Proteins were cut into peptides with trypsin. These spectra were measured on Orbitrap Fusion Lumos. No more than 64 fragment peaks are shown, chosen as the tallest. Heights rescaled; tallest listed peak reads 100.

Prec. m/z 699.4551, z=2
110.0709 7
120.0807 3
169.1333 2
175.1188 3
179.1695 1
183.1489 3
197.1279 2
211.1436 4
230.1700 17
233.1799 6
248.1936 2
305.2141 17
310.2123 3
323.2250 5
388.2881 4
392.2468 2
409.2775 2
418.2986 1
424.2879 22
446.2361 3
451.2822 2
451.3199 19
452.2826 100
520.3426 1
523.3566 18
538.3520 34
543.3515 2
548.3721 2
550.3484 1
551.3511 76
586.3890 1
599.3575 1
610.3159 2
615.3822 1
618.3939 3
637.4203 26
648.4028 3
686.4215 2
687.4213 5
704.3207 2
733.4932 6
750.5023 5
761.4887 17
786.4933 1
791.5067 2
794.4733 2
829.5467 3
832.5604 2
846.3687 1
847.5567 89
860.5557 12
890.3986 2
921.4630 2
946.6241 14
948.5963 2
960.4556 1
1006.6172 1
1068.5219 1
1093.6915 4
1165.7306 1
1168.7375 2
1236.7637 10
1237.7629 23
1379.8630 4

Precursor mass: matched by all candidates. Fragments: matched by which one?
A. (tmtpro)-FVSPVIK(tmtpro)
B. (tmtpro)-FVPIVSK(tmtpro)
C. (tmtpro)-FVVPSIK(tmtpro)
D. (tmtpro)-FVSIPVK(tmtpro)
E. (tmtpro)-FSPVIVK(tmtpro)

Candidate B. The counts of b and y ions that match are 6 for A, 11 for B, 6 for C, 6 for D and 3 for E.

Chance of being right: 0.99
Identified fragments:
120.0807: immonium F
169.1333: internal VP-CO
183.1489: internal PI-CO
197.1279: internal VP
211.1436: internal PI
305.2141: cleaved tag
310.2123: internal VPI
409.2775: internal VPIV
451.3199: y1
452.2826: b1
520.3426: y2-H2O
523.3566: a2
538.3520: y2
551.3511: b2
637.4203: y3
648.4028: b3
733.4932: a4
750.5023: y4
761.4887: b4
829.5467: y5-H2O
832.5604: a5
847.5567: y5
860.5557: b5
946.6241: y6